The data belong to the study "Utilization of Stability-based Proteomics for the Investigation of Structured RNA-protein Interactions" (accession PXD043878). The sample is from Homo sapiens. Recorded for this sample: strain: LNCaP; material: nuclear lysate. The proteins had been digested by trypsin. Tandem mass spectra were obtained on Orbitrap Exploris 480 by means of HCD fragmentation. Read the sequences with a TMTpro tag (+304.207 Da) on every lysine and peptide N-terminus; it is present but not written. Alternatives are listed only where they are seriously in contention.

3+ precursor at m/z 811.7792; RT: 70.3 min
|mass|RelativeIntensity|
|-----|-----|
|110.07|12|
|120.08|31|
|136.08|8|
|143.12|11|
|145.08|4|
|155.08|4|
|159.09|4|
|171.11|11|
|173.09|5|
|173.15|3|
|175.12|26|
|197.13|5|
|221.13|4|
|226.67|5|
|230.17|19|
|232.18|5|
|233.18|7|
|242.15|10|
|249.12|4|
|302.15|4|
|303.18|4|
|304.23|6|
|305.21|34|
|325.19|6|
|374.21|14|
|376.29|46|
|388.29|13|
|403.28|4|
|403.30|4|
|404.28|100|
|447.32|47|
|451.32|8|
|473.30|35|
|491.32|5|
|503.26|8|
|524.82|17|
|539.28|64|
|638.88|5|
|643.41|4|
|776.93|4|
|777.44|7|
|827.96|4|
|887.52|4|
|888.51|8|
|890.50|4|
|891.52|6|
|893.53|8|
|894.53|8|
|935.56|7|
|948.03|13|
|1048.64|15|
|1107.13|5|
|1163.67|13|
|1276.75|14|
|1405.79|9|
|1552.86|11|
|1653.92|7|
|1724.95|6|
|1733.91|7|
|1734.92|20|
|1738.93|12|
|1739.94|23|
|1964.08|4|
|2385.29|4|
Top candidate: VC(diox)GLATFEIDLKEAQR (90%)
Modified residues: dioxidation on C2; Backbone bonds with an ion: 14 of 15; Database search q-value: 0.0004; From protein: Density-regulated protein (DENR, O43583); Taxon: Homo sapiens; Stretches of unproven order: G3-L4
Annotated peaks:
immonium F	120.08
int GL-CO	143.12
int AT-H2O	155.08
int GL	171.11
int AT	173.09
y1	175.12
int TF-CO	221.13
int GLA	242.15
int TF	249.12
y2	303.18
intact tag	305.21
y3	374.21
a1	376.29
b1	404.28
y4	503.26
y6++	524.82
b2	539.28
y8++	638.88
y10++	776.93
y10++ M+1	777.44
y5	935.56
y14++	948.03
y6	1048.64
y7	1163.67
y8	1276.75
y9	1405.79
y10	1552.86
y11	1653.92
y12	1724.95